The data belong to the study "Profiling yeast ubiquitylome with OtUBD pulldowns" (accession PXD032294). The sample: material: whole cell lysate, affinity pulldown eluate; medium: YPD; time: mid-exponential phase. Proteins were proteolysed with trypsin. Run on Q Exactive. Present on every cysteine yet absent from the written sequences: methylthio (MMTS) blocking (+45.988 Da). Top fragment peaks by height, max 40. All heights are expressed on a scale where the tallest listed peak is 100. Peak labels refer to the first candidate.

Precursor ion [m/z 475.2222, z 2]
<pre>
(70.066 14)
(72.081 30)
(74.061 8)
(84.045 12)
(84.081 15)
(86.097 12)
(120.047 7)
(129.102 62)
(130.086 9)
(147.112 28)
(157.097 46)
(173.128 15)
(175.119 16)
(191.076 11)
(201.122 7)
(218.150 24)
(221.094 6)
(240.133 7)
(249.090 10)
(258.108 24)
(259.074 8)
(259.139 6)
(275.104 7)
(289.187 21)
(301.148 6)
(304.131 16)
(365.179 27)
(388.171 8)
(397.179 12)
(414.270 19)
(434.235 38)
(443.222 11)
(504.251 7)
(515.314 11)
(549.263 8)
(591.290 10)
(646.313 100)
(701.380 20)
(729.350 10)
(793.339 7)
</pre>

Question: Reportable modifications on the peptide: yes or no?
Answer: Yes, the following: oxidation on M3.

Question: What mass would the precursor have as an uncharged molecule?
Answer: The calculation (m/z − 1.00728) × 2 returns 948.430 Da.

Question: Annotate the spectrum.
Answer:
70.066  imm P
72.081  imm V
74.061  imm T
129.102  a2
157.097  b2
175.119  y1
240.133  b3-CH4SO
259.139  y2-NH3
304.131  b3
365.179  y7-CH4SO²⁺
388.171  y7-H2O²⁺
397.179  y7²⁺
434.235  y4
443.222  prec-CH4SO²⁺
549.263  y5
646.313  y6
729.350  y7-CH4SO

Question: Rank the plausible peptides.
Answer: GVM[+15.9949]PDGTTR - 99%

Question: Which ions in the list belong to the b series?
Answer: b2 and b3.